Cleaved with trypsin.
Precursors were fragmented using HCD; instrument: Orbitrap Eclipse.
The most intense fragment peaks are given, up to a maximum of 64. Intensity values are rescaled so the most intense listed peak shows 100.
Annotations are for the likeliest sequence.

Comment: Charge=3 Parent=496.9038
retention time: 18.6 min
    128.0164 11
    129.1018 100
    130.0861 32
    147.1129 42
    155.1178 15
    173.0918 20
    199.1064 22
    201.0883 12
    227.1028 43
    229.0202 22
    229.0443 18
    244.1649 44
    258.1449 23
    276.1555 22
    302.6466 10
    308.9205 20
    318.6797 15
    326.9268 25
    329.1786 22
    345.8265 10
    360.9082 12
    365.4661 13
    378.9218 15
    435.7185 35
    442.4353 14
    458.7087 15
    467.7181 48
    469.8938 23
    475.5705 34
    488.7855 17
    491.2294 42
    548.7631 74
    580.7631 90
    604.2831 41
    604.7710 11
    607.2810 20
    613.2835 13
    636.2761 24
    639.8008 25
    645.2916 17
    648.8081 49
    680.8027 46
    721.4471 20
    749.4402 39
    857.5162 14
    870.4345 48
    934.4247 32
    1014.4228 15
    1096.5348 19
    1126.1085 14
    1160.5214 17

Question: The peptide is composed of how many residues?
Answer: 12 residues in total.

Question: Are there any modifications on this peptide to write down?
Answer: Modified: yes (oxidation on M7).

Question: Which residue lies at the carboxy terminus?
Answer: It is lysine (K).

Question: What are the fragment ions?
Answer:
147.1129	y1
276.1555	y2
934.4247	y7
467.7181	y7++
1160.5214	y9
580.7631	y9++
645.2916	y10++
680.8027	y11++
329.1786	b3
607.2810	b10++
129.1018	y1-H2O
130.0861	y1-NH3
258.1449	y2-H2O
870.4345	y7-CH4SO
435.7185	y7-CH4SO++
458.7087	y7-H2O++
548.7631	y9-CH4SO++
613.2835	y10-CH4SO++
636.2761	y10-H2O++
648.8081	y11-CH4SO++
475.5705	precursor-CH4SO+++
491.2294	precursor-NH3+++

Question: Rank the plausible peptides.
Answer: KAEPEPM[Oxidation]REEEK
P(correct): 99%

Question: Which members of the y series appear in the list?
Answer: y1, y2, y7, y9, y10 and y11.

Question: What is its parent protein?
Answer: SURP and G-patch domain-containing protein 2 (SUGP2, Q8IX01), residues 546 to 557.